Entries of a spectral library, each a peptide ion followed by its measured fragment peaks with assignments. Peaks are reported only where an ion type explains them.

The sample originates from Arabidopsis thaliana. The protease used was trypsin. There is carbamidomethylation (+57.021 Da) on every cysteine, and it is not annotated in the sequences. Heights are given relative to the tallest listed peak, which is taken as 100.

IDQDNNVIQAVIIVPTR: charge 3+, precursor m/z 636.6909
[
moz=172.1070; rel=4; annotation=int(QA-CO)
moz=175.1180; rel=12; annotation=y1+
moz=185.1638; rel=7; annotation=int(VI-CO)
moz=199.1794; rel=7; annotation=int(II-CO)
moz=200.1019; rel=7; annotation=int(QA)
moz=201.1227; rel=5; annotation=a2+
moz=213.1590; rel=5; annotation=int(VI)
moz=227.1746; rel=5; annotation=int(II)
moz=229.1172; rel=4; annotation=b2+
moz=242.1488; rel=12; annotation=int(IQ)
moz=299.1718; rel=3; annotation=int(QAV)
moz=313.1855; rel=6; annotation=int(IQA)
moz=349.7301; rel=3; annotation=y6++
moz=356.1913; rel=13; annotation=y3-NH3+
moz=373.2187; rel=39; annotation=y3+
moz=412.2549; rel=4; annotation=int(VIQA)
moz=443.1856; rel=5; annotation=int(DNNV)
moz=455.2603; rel=4; annotation=y4-NH3+
moz=472.2867; rel=45; annotation=y4+
moz=489.8091; rel=4; annotation=y9-H2O++
moz=585.3708; rel=85; annotation=y5+
moz=586.2485; rel=4; annotation=b5+
moz=683.2626; rel=8; annotation=b6-NH3+
moz=698.4545; rel=100; annotation=y6+
moz=700.2881; rel=19; annotation=b6+
moz=771.3653; rel=4; annotation=a7+
moz=781.3505; rel=4; annotation=b7-H2O+
moz=782.3304; rel=21; annotation=b7-NH3+
moz=797.5231; rel=32; annotation=y7+
moz=799.3565; rel=37; annotation=b7+
moz=868.5599; rel=33; annotation=y8+
moz=894.4268; rel=3; annotation=b8-H2O+
moz=895.4202; rel=11; annotation=b8-NH3+
moz=912.4395; rel=14; annotation=b8+
moz=979.6003; rel=3; annotation=y9-NH3+
moz=996.6191; rel=30; annotation=y9+
moz=1023.4699; rel=4; annotation=b9-NH3+
moz=1040.5004; rel=6; annotation=b9+
moz=1094.5104; rel=7; annotation=b10-NH3+
moz=1109.7008; rel=7; annotation=y10+
moz=1111.5369; rel=16; annotation=b10+
moz=1210.6019; rel=4; annotation=b11+
]
Confidence in the match: 99%

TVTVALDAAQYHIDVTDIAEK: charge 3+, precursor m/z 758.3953
[
moz=147.1129; rel=9; annotation=y1+
moz=173.1282; rel=100; annotation=a2+
moz=183.1115; rel=4; annotation=b2-H2O+
moz=201.1230; rel=47; annotation=b2+
moz=258.1455; rel=6; annotation=y2-H2O+
moz=272.1607; rel=12; annotation=int(TVA)
moz=276.1558; rel=8; annotation=y2+
moz=284.1608; rel=22; annotation=b3-H2O+
moz=300.1561; rel=9; annotation=int(ALD)
moz=302.1721; rel=14; annotation=b3+
moz=347.1929; rel=13; annotation=y3+
moz=383.2283; rel=11; annotation=b4-H2O+
moz=454.2691; rel=5; annotation=b5-H2O+
moz=460.2792; rel=11; annotation=y4+
moz=676.3492; rel=6; annotation=y6+
moz=751.8804; rel=7; annotation=y13++
moz=752.3809; rel=7; annotation=y13++ iso1
moz=775.4210; rel=7; annotation=y7+
moz=787.4036; rel=12; annotation=y14++
moz=844.9117; rel=19; annotation=y15++
moz=890.4500; rel=14; annotation=y8+
moz=901.4536; rel=11; annotation=y16++
moz=901.9576; rel=17; annotation=y16++ iso1
moz=936.9730; rel=42; annotation=y17++
moz=986.5086; rel=12; annotation=y18++
moz=1037.0316; rel=26; annotation=y19++
moz=1140.5890; rel=17; annotation=y10+
moz=1303.6439; rel=13; annotation=y11+
moz=1414.6898; rel=7; annotation=y12-NH3+
moz=1431.7234; rel=7; annotation=y12+
]
Confidence in the match: 99%

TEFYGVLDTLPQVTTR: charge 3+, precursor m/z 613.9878
[
moz=175.1178; rel=4; annotation=y1+
moz=199.0705; rel=4; annotation=int(DT-H2O)
moz=201.1236; rel=3; annotation=int(VT)
moz=203.1017; rel=7; annotation=a2+
moz=217.0821; rel=3; annotation=int(DT)
moz=226.1181; rel=8; annotation=int(PQ)
moz=229.1172; rel=4; annotation=int(LD)
moz=231.0967; rel=14; annotation=b2+
moz=258.1527; rel=2; annotation=y2-H2O+
moz=325.1882; rel=4; annotation=int(PQV)
moz=342.6877; rel=5; annotation=y6-NH3++
moz=351.1999; rel=29; annotation=y6++
moz=377.2135; rel=5; annotation=y3+
moz=378.1640; rel=5; annotation=b3+
moz=476.2824; rel=13; annotation=y4+
moz=580.2402; rel=3; annotation=b5-H2O+
moz=587.3120; rel=2; annotation=y5-NH3+
moz=598.2455; rel=3; annotation=b5+
moz=604.3377; rel=8; annotation=y5+
moz=669.3265; rel=3; annotation=a6+
moz=679.3134; rel=6; annotation=b6-H2O+
moz=684.3738; rel=3; annotation=y6-NH3+
moz=697.3178; rel=11; annotation=b6+
moz=701.3926; rel=100; annotation=y6+
moz=814.4698; rel=4; annotation=y7+
moz=915.5156; rel=4; annotation=y8+
moz=1008.4608; rel=4; annotation=b9-H2O+
moz=1030.5488; rel=4; annotation=y9+
]
Confidence in the match: 99%

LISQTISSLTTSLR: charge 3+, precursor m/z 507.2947
[
moz=175.1186; rel=19; annotation=y1+
moz=199.1803; rel=46; annotation=a2+
moz=216.0980; rel=15; annotation=int(SQ)
moz=227.1751; rel=22; annotation=b2+
moz=288.2025; rel=10; annotation=y2+
moz=299.1350; rel=13; annotation=int(SQT-H2O)
moz=317.1472; rel=12; annotation=int(SQT)
moz=375.2322; rel=16; annotation=y3+
moz=476.2820; rel=49; annotation=y4+
moz=577.3299; rel=100; annotation=y5+
moz=690.4102; rel=19; annotation=y6+
moz=777.4400; rel=23; annotation=y7+
moz=864.4759; rel=43; annotation=y8+
]
Confidence in the match: 99%